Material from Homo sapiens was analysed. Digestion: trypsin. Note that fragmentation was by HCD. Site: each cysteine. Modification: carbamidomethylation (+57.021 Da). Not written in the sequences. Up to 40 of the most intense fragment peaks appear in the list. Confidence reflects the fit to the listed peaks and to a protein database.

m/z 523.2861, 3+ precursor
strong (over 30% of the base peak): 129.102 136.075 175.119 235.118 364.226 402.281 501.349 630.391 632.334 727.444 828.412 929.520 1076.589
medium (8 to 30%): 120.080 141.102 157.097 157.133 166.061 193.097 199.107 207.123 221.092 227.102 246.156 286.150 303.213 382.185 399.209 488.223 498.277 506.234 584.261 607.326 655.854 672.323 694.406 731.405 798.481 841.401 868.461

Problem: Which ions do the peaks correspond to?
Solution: y1+ +R 175.119, y2+ +K 303.213, y3+ +V 402.281, y4+ +V 501.349, y5+ +E 630.391, y6+ +P 727.444, y6++ 364.226, y7+ +A 798.481, y8+ +M 929.520, y9+ +F 1076.589, y10++ +H 607.326, y11++ +P 655.854, b2+ +VG 157.097, b8+ 841.401, a2+ 129.102, int. TP 199.107, int. PH-CO 207.123, int. PE 227.102, int. PH 235.118, int. PHF 382.185, int. PHFMA 584.261, F immonium 120.080

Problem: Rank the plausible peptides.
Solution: VGTPHFMAPEVVKR, probability 99%